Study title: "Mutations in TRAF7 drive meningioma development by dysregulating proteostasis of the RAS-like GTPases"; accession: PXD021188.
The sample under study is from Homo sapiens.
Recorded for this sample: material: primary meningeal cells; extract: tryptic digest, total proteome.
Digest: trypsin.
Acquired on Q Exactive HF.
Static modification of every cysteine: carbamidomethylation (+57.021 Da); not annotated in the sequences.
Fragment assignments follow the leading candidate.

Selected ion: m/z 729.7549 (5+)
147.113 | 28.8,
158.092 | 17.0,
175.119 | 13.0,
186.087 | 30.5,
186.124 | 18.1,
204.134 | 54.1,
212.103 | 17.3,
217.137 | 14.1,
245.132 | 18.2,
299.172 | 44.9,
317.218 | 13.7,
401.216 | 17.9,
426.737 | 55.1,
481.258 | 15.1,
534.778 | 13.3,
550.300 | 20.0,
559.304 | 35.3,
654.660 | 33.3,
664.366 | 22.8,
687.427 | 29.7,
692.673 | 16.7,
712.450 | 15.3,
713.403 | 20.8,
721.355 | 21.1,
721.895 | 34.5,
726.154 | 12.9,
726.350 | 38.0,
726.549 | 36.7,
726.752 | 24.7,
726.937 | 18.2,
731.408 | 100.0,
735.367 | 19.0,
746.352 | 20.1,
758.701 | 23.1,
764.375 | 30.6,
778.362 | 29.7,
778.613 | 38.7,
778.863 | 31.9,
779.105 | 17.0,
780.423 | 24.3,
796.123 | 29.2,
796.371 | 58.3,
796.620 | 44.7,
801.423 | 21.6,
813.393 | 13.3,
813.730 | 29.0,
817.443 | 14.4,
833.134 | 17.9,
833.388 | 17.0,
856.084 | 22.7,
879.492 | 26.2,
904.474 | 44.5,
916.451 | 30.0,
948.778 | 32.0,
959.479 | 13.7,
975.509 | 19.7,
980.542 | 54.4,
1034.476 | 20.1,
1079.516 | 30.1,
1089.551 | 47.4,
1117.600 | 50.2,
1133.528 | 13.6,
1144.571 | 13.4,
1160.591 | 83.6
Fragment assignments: 147.113 -> y1+ +K, 204.134 -> y2+ +G, 317.218 -> y3+ +L, 664.366 -> y6+ +EAF, 801.423 -> y7+ +H, 401.216 -> y7++, 916.451 -> y8+ +D, 1079.516 -> y9+ +Y, 426.737 -> b7++, 534.778 -> b9++ +SE, 654.660 -> b17+++, 692.673 -> b18+++ +N, 735.367 -> b19+++ +Q, 764.375 -> b20+++ +S, 813.393 -> b21+++ +F, 856.084 -> b22+++ +Q, 948.778 -> b24+++ +YD, 186.124 -> y2-H2O+, 833.388 -> y14-H2O++, 726.154 -> parent-H2O^5, 726.350 -> parent-NH3^5, 726.549 -> parent-NH3^5 iso1, 726.752 -> parent-NH3^5 iso2, 813.730 -> b21+++ iso1
Leading candidate: ERVVRPDSELGERPPEDNQSFQYDHEAFLGK [90%]
Modifications: none
Molecular formula: C158H238N46O54
Theoretical neutral mass: 3643.7292 Da
Explained intensity: 34%
Bonds covered: 14 of 30
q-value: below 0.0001
Taxon: Homo sapiens
Precursor neutral mass: 3643.738 Da
Order taken from the database: E1-D7, S8-E9, L10-D17, E26-F28